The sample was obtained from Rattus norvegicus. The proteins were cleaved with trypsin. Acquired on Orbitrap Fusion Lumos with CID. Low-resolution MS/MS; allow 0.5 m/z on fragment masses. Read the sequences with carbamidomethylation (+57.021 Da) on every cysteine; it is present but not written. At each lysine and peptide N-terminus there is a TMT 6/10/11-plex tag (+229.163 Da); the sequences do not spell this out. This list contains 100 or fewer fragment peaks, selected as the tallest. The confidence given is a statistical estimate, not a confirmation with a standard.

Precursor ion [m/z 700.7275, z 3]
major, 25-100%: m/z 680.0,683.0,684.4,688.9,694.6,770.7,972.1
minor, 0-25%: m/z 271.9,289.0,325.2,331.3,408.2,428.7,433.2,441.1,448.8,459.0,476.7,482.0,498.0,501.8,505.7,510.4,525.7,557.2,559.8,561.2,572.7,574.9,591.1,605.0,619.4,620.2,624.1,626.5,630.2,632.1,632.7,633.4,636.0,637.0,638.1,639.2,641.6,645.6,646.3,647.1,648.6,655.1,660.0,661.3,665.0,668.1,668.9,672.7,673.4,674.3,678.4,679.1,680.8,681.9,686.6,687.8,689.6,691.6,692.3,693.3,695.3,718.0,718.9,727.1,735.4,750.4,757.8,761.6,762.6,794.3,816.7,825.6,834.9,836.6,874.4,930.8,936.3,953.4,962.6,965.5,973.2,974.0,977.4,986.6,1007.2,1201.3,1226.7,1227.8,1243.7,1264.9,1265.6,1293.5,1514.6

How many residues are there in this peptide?
Residue count: 14.

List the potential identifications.
  KSSLSSSETSSQGK: 99%

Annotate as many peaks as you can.
b9++ (683.0), p-H2O+++ (694.6), b11++ (770.7), b8++ (632.7), y2+ (433.2), b12++ (834.9), y6+ (836.6), y5+ (735.4), b10++ (727.1), b10-H2O++ (718.0), b2+ or b9-H2O++ (674.3), y4+ (648.6), b3+ (761.6), y13++ (757.8), y7+ (965.5), b3+ iso1 (762.6), y10+ (1226.7)

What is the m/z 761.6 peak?
The ion b3+ accounts for m/z 761.6: the first 3 residues (KSS), charge 1+.

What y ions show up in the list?
y2, y4, y5, y6, y7, y10 and y13.

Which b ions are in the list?
b3, b8, b9, b10, b11 and b12.

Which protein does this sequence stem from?
Enoyl-CoA delta isomerase 2 (Eci3, A0A0G2K277), residues 78 to 91 (other genes whose proteins hold it: 1).